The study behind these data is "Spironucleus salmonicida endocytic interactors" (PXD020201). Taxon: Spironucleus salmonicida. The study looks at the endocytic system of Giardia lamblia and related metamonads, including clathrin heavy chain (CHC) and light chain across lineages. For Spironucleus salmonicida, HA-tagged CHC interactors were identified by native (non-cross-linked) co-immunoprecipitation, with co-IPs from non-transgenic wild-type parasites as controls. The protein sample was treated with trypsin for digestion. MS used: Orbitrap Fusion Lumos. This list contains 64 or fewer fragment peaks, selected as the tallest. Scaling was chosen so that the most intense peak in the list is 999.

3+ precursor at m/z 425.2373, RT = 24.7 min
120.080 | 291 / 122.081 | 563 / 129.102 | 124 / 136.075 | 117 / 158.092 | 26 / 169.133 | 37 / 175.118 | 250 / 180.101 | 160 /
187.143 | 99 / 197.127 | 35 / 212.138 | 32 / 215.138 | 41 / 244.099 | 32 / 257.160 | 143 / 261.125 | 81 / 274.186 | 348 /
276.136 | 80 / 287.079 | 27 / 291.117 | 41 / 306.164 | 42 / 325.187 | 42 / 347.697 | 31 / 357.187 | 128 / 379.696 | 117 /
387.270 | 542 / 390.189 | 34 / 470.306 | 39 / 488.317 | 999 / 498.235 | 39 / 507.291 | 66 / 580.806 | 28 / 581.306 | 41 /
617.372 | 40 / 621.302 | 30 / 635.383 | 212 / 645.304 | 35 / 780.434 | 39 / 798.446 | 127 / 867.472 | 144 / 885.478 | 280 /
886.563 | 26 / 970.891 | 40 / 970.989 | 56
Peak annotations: {"120.080": "Imm-F", "136.075": "Imm-Y", "158.092": "y1-NH3", "175.118": "y1", "187.143": "internal-TI-CO", "197.127": "b2-CH4SO", "215.138": "internal-TI", "257.160": "y2-NH3", "261.125": "b2", "274.186": "y2", "276.136": "internal-M(ox)K", "387.270": "y3", "470.306": "y4-H2O", "488.317": "y4", "507.291": "y8++", "580.806": "y9++", "617.372": "y5-H2O", "621.302": "b5-H2O", "635.383": "y5", "780.434": "y6-H2O", "798.446": "y6", "867.472": "y7-H2O", "885.478": "y7"}
Sequence: LM(ox)KSYFTIVR
Certainty: confident
Other possibilities: none found
Modifications: oxidation on M2 | Matched intensity: 71% | Bond coverage: 9 of 9 | Protein's organism: Spironucleus salmonicida | Measured neutral mass: 1272.690 Da | Order taken from the database: none